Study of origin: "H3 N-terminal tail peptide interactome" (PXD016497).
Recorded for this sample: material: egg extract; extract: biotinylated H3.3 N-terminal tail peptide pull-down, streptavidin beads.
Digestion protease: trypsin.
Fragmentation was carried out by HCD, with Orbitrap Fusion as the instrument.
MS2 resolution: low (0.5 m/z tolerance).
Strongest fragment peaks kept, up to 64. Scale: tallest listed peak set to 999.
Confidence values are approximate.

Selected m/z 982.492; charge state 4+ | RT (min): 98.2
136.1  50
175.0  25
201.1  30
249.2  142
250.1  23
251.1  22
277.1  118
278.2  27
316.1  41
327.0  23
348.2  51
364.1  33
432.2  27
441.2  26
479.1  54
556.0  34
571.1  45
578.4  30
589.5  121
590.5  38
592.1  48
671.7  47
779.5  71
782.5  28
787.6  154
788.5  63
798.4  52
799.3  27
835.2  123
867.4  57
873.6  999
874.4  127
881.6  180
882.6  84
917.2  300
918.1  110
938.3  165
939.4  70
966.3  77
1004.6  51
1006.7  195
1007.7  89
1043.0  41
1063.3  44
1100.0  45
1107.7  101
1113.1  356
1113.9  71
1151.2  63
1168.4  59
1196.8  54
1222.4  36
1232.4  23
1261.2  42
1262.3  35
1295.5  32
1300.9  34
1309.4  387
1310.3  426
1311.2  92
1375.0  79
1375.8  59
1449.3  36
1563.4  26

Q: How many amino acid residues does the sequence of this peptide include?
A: It has 36 residues.

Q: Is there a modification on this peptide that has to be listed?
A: No modifications to list.

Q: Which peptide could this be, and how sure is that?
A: IYAEDPDNNFMPGAGPLLHLSTPPSDVFTRIETGVR, firm

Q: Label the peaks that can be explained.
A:
873.6 → y25+++
1310.3 → b11
1309.4 → y25++
1006.7 → y18++
881.6 → y16++
938.3 → y17++
787.6 → y14++ or b15-H2O++
589.5 → y10++
277.1 → b2
1311.2 → b11 isotope
1196.8 → y22++
348.2 → b3
592.1 → b5
432.2 → y4
175.0 → y1

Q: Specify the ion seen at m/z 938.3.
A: Peak m/z 938.3 -> y17++: the last 17 residues (LSTPPSDVFTRIETGVR), charge 2+.

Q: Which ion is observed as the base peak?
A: What appears at m/z 873.6 is y25+++, namely the last 25 residues (PGAGPLLHLSTPPSDVFTRIETGVR), charge 3+.